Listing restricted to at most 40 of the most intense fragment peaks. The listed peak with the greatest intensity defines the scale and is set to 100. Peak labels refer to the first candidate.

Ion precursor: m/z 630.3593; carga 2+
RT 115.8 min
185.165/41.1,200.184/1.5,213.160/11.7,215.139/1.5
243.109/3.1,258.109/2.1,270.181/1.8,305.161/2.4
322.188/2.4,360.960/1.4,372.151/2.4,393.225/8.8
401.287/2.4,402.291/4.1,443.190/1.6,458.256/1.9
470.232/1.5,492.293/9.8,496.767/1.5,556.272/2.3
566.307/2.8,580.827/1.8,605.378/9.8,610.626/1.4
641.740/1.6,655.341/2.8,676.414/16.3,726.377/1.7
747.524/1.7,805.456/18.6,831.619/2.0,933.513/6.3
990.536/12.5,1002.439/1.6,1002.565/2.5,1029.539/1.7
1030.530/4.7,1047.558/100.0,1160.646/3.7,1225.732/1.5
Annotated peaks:
322.188	y2
393.225	y3
492.293	y4
605.378	y5
676.414	y6
805.456	y7
933.513	y8
990.536	y9
1047.558	y10
1160.646	y11
580.827	y11++
213.160	b2
270.181	b3
655.341	b7
305.161	y2-NH3
458.256	y8-H2O++
1029.539	y10-H2O
1030.530	y10-NH3
185.165	a2
243.109	int(GGQ)
258.109	int(QE)
372.151	int(GGQE)
Top candidate: VIGGQEALVAFR (99%)
Chemical formula: C57H94N16O16
Calculated monoisotopic mass: 1258.7034 Da
Error: +0.5 ppm
Protein: Alpha-amylase family protein (CT0340, Q8KFI6)
Neutral mass: 1258.704 Da

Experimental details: Material from Chlorobaculum tepidum TLS was analysed. Conditions of this sample: material: whole cell lysate; time: 20 hours post incubation. For digestion, trypsin was used. The experiment used HCD for fragmentation.